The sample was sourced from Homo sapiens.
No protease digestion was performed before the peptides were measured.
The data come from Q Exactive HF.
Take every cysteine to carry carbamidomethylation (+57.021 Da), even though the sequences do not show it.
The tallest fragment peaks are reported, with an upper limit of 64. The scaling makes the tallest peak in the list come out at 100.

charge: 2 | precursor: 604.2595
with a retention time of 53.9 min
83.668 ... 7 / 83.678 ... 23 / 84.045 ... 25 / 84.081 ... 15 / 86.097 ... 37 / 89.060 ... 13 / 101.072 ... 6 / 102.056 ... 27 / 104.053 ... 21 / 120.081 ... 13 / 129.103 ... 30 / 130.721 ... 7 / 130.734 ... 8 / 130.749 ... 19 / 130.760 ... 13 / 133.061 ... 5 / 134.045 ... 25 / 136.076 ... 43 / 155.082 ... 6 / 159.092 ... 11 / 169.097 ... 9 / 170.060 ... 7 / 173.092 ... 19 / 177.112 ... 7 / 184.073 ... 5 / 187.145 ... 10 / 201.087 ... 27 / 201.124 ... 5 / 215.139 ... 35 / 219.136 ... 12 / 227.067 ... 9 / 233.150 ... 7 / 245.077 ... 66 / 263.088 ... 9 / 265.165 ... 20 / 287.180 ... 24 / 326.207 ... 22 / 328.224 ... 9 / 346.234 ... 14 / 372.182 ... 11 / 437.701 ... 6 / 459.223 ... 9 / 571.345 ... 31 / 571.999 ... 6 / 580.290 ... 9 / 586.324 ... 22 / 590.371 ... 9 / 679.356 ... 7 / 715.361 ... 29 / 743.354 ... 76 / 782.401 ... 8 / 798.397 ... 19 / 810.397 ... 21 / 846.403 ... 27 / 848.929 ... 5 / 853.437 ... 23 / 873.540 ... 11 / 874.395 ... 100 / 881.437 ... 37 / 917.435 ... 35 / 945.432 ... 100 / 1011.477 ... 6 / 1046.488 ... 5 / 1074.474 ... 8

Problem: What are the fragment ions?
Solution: y(1) +D at 134.05, y(2) +E at 263.09, b(4) at 580.29, b(5) +Y at 743.35, b(5)²⁺ at 372.18, b(6) +M at 874.40, b(6)²⁺ at 437.70, b(7) +A at 945.43, b(8) +E at 1074.47, y(2)-H2O at 245.08, b(5)-CH4SO at 679.36, b(6)-CH4SO at 810.40, b(7)-CH4SO at 881.44, a(5) at 715.36, a(6) at 846.40, a(7) at 917.44, immonium E-H2O at 84.05, immonium L/I at 86.10, immonium E at 102.06, immonium M at 104.05, immonium Y at 136.08

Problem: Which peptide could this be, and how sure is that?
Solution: {"M(ox)YRLYMAED": "99%"}